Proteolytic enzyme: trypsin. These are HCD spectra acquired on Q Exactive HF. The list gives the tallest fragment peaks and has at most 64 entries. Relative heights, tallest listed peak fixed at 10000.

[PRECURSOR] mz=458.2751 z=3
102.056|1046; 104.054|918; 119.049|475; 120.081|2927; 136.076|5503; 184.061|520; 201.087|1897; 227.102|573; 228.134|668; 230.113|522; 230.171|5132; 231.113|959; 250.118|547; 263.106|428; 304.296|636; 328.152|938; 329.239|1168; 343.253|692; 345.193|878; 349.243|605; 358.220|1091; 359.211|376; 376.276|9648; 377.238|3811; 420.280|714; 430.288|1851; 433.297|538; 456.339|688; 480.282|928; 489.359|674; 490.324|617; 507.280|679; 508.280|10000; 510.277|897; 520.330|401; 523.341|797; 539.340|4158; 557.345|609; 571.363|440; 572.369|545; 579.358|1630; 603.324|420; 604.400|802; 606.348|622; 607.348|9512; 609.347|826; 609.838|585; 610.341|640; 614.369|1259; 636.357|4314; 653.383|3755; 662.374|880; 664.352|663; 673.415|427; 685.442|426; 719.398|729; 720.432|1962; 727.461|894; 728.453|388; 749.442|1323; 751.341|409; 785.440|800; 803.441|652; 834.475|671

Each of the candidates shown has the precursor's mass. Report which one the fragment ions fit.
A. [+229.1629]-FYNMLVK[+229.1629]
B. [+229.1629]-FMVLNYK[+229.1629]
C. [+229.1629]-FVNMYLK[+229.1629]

Option B. Compare the matched b and y ions: 2 for A, 8 for B and 3 for C.

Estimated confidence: confident
Peaks accounted for:
- 104.05: Imm-M
- 120.08: Imm-F
- 136.08: Imm-Y
- 228.13: LN internal
- 230.17: cleaved tag
- 349.24: a1
- 376.28: y1
- 377.24: b1
- 480.28: a2
- 508.28: b2
- 539.34: y2
- 579.36: a3
- 607.35: b3
- 636.36: y3-NH3
- 653.38: y3
- 720.43: b4
- 749.44: y4-NH3
- 834.48: b5